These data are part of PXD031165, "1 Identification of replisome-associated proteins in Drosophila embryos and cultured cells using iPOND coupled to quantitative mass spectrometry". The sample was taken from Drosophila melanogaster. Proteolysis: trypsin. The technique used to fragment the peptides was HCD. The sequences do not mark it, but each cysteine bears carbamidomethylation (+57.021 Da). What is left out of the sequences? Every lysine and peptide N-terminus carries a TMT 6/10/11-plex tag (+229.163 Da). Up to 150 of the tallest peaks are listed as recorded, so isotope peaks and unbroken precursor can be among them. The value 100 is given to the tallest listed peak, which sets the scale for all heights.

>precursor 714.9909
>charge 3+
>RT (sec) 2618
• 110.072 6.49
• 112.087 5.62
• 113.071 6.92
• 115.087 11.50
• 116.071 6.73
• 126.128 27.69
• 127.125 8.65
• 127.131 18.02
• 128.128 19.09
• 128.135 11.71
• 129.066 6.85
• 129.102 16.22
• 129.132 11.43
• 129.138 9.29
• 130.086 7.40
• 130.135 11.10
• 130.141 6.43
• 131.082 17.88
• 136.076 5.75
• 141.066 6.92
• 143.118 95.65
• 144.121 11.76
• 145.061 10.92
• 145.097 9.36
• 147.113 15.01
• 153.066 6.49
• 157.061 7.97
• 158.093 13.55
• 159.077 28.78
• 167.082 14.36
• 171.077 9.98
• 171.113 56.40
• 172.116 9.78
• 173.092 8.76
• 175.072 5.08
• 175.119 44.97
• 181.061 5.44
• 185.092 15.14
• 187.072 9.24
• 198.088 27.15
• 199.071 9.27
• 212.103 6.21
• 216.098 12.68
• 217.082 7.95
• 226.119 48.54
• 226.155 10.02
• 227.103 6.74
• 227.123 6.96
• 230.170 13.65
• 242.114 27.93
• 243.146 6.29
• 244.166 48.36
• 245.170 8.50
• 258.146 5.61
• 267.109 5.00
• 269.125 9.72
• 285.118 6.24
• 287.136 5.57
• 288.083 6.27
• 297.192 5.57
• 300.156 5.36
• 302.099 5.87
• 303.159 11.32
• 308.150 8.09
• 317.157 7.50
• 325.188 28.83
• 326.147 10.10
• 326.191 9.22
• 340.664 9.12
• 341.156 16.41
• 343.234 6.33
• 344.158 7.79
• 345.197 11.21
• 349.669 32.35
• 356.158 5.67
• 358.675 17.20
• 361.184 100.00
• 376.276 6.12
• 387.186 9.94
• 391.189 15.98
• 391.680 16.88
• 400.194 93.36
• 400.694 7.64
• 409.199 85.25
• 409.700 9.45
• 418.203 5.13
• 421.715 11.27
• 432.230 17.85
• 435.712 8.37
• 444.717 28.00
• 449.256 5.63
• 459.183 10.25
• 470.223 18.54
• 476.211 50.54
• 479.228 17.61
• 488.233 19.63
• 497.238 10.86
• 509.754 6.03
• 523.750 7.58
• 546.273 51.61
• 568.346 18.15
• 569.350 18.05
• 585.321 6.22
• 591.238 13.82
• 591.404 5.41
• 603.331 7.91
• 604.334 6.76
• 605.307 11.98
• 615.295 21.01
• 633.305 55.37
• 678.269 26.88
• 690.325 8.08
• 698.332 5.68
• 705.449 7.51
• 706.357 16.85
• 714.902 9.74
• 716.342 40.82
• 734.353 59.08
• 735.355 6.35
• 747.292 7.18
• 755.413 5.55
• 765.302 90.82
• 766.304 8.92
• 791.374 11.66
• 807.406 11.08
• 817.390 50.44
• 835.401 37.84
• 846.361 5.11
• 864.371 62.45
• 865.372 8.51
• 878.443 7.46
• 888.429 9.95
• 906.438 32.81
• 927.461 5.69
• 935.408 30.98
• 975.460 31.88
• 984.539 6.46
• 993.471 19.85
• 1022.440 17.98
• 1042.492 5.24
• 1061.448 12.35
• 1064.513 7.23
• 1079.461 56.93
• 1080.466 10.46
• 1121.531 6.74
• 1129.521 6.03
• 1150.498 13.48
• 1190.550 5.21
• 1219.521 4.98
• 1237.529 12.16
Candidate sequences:
  DSNSTTASAGSAVSSDDGER (99%)
Modified residues: only the fixed ones; Monoisotopic mass: 2141.9512 Da; Precursor error: -0.1 ppm; Explained intensity: 60%; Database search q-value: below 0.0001; Taxon: Drosophila melanogaster; Residues whose order the peaks leave open: G18-E19
Matched peaks: 175.119 (y1+ +R); 361.184 (y3+ +GE); 476.211 (y4+ +D); 591.238 (y5+ +D); 678.269 (y6+ +S); 765.302 (y7+ +S); 864.371 (y8+ +V); 935.408 (y9+ +A); 1022.440 (y10+ +S); 1079.461 (y11+ +G); 1150.498 (y12+ +A); 1237.529 (y13+ +S); 345.197 (b1+ +D); 432.230 (b2+ +S); 546.273 (b3+ +N); 633.305 (b4+ +S); 734.353 (b5+ +T); 835.401 (b6+ +T); 906.438 (b7+ +A); 993.471 (b8+ +S); 1064.513 (b9+ +A); 1121.531 (b10+ +G); 158.093 (y1-NH3+); 287.136 (y2-NH3+); 344.158 (y3-NH3+); 459.183 (y4-NH3+); 747.292 (y7-H2O+); 846.361 (y8-H2O+); 1061.448 (y11-H2O+); 1219.521 (y13-H2O+); 615.295 (b4-H2O+); 817.390 (b6-H2O+); 888.429 (b7-H2O+); 975.460 (b8-H2O+); 1190.550 (b11-H2O+); 605.307 (a4+); 706.357 (a5+); 807.406 (a6+); 878.443 (a7+); 129.066 (internal-AG); 131.082 (internal-AS-CO); 141.066 (internal-AS-H2O); 143.118 (internal-AV-CO); 145.061 (internal-GS); 145.097 (internal-TA-CO); 157.061 (internal-SS-H2O); 159.077 (internal-AS); 171.113 (internal-AV); 173.092 (internal-TA); 175.072 (internal-SS); 187.072 (internal-GE); 198.088 (internal-SAG-H2O); 216.098 (internal-SAG); 258.146 (internal-SAV); 288.083 (internal-DDG); 302.099 (internal-DGE); 112.087 (immonium R-NH3); 230.170 (cleaved tag); 126.128 (reporter); 127.125 (reporter); 127.131 (reporter); 128.128 (reporter); 128.135 (reporter); 129.132 (reporter); 129.138 (reporter); 130.135 (reporter); 130.141 (reporter); 144.121 (internal-AV-CO isotope); 172.116 (internal-AV isotope); 735.355 (b5+ isotope); 766.304 (y7+ isotope); 865.372 (y8+ isotope); 1080.466 (y11+ isotope)